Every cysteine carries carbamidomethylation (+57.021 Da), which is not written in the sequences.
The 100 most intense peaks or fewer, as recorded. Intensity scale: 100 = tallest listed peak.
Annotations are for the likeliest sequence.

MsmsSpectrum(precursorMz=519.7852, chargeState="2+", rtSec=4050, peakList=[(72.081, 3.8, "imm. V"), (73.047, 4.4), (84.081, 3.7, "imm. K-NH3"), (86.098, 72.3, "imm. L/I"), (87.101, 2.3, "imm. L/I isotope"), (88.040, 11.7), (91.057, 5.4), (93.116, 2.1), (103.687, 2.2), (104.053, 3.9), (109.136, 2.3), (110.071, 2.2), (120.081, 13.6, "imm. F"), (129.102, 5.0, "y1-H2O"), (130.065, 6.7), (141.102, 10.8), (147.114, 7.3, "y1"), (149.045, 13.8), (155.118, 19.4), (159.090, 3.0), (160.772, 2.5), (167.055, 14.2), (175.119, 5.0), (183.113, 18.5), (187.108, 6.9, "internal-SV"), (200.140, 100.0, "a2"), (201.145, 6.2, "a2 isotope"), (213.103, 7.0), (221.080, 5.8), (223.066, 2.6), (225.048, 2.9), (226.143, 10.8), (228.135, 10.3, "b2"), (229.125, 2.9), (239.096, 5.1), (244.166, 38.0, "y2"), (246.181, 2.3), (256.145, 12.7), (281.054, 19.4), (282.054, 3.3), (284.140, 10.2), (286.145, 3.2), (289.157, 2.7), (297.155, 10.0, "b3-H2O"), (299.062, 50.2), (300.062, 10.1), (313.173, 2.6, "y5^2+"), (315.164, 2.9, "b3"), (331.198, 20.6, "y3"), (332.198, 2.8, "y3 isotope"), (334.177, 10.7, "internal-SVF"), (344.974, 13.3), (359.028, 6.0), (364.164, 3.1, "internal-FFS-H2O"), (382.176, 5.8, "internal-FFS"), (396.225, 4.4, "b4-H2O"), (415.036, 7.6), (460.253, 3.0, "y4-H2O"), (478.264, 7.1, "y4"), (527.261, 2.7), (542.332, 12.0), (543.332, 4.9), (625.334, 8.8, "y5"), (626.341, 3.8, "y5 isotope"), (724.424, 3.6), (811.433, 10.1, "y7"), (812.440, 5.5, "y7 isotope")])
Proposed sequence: NISVFFSPK [very strong, 99%]
Molecular formula: C50H75N11O13 | Precursor mass error: +1.2 ppm | Bond coverage: 7 of 8 | From protein: ABC transporter, permease protein (SP_0787, A0A0H2UPB4) | Position in protein: 56-64 | Residues the ladder does not order: N1-I2

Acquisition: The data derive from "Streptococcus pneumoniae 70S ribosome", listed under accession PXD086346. Sample source (organism): Streptococcus pneumoniae TIGR4. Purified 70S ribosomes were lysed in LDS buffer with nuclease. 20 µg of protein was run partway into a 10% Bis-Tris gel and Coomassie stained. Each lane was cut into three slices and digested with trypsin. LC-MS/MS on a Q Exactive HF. Sample conditions: strain: TIGR4; material: purified 70S ribosome; genotype: wild type; extract: in-gel trypsin digest, three gel slices. Proteolytic enzyme: trypsin. Instrument = Q Exactive HF.